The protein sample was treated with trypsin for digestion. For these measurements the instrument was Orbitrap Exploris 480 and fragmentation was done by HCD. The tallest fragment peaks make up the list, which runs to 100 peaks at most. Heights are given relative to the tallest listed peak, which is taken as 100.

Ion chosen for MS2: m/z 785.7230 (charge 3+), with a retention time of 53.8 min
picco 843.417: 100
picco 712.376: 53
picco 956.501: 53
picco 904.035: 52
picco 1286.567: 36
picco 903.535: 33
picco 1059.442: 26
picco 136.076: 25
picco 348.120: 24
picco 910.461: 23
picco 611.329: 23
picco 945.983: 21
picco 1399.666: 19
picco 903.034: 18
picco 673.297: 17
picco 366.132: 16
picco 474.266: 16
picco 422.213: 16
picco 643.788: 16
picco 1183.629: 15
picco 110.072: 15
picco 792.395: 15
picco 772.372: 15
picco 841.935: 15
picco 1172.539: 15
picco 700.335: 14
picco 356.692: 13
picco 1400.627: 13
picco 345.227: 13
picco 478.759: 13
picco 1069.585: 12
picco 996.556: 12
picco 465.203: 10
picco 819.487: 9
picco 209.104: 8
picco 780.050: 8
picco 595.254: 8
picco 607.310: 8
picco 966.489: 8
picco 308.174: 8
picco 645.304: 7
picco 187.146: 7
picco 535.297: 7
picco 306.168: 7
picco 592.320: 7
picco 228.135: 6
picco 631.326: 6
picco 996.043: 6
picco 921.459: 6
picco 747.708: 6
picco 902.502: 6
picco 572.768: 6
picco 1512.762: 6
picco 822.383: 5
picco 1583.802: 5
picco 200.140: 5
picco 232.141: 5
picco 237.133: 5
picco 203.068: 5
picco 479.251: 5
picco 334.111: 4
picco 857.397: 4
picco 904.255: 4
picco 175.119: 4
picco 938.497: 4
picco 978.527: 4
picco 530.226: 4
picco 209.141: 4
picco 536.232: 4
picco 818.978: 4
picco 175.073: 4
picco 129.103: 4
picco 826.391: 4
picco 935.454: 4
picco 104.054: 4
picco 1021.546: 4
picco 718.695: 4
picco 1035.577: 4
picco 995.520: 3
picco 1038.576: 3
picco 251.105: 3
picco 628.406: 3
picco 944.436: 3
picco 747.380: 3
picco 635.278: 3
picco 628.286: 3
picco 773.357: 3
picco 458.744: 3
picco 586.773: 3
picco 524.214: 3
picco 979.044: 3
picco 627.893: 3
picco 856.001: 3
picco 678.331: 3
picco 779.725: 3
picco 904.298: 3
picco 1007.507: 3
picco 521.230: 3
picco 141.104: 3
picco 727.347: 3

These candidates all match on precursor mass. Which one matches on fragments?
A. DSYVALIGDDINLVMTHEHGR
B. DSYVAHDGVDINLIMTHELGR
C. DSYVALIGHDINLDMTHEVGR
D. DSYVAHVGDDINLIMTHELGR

It is D, DSYVAHVGDDINLIMTHELGR.

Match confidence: 0.99
Fragment ions: 104.054 -> imm. M, 110.072 -> imm. H, 136.076 -> imm. Y, 175.073 -> a2, 175.119 -> y1, 200.140 -> internal IN-CO, 203.068 -> b2, 209.104 -> internal AH, 209.141 -> internal HV-CO, 228.135 -> internal IN, 232.141 -> y2, 237.133 -> internal HV, 251.105 -> internal SY, 306.168 -> y5²⁺, 308.174 -> internal VAH, 345.227 -> y3, 348.120 -> b3-H2O, 356.692 -> y6²⁺, 366.132 -> b3, 422.213 -> y7²⁺, 465.203 -> b4, 474.266 -> y4, 478.759 -> y8²⁺, 530.226 -> b10²⁺, 535.297 -> y9²⁺, 536.232 -> b5, 586.773 -> b11²⁺, 592.320 -> y10²⁺, 611.329 -> y5, 635.278 -> b12-NH3²⁺, 643.788 -> b12²⁺, 645.304 -> a6, 673.297 -> b6, 700.335 -> b13²⁺, 712.376 -> y6, 747.380 -> y20³⁺, 747.708 -> y20³⁺ isotope, 772.372 -> b7, 779.725 -> prec-H2O³⁺, 780.050 -> prec-NH3³⁺, 792.395 -> y14²⁺, 822.383 -> b15²⁺, 826.391 -> y7-NH3, 841.935 -> y15²⁺, 843.417 -> y7, 910.461 -> y16²⁺, 938.497 -> y8-H2O, 945.983 -> y17²⁺, 956.501 -> y8, 995.520 -> y18²⁺, 1059.442 -> b10, 1069.585 -> y9, 1172.539 -> b11, 1183.629 -> y10, 1286.567 -> b12, 1399.666 -> b13, 1512.762 -> b14, 1583.802 -> y14